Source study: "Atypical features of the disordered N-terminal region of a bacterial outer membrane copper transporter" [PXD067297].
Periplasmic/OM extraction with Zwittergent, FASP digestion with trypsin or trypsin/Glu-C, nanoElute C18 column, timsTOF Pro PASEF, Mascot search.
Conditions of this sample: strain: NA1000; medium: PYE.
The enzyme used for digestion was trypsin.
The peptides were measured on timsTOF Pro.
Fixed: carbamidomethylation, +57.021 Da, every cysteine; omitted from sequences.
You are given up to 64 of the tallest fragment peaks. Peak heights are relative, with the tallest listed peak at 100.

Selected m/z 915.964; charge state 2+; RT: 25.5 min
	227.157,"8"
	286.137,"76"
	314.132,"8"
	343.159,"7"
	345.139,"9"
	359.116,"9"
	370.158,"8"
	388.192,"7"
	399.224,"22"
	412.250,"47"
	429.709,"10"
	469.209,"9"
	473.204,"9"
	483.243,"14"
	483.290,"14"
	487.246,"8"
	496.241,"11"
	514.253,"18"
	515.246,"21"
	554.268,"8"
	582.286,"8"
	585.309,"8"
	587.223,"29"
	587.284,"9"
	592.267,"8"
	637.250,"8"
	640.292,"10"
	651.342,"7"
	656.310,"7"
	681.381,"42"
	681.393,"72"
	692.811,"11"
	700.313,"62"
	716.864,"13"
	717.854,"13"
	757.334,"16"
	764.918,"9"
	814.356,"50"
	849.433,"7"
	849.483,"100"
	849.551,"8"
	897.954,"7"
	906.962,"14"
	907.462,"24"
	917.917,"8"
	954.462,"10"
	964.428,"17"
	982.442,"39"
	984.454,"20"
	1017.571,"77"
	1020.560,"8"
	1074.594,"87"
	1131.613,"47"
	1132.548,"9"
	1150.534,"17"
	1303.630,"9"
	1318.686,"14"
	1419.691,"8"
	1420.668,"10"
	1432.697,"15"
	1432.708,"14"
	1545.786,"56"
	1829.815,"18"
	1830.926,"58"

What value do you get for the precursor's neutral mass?
1829.913 Da [(m/z − 1.00728) × 2].

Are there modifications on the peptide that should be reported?
Modifications to report: none.

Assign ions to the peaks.
y4 412.25, y5 483.29, y7 681.39, y9 849.48, y11 1017.57, y12 1074.59, y13 1131.61, y16 1432.71, y16^2 716.86, y17 1545.79, b3 286.14, b4 399.22, b5 514.25, b7 700.31, b8 757.33, b9 814.36, b11 982.44, b13 1150.53, b16 1419.69, y19-H2O^2 849.43, b5-H2O 496.24, b11-H2O 964.43, precursor-H2O^2 906.96, precursor-NH3^2 907.46, precursor 1830.93, int DGEG 359.12

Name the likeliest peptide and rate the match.
1. DAVIDGEGGPAPAPTAPAPK, 0.99

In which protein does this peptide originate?
Exodeoxyribonuclease 7 large subunit (xseA, B8GYM1), residues 470 to 489.

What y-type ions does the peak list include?
y4, y5, y7, y9, y11, y12, y13, y16 and y17.

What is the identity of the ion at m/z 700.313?
The ion b7 gives the peak at m/z 700.313; it corresponds to the first 7 residues (DAVIDGE), charge 1+.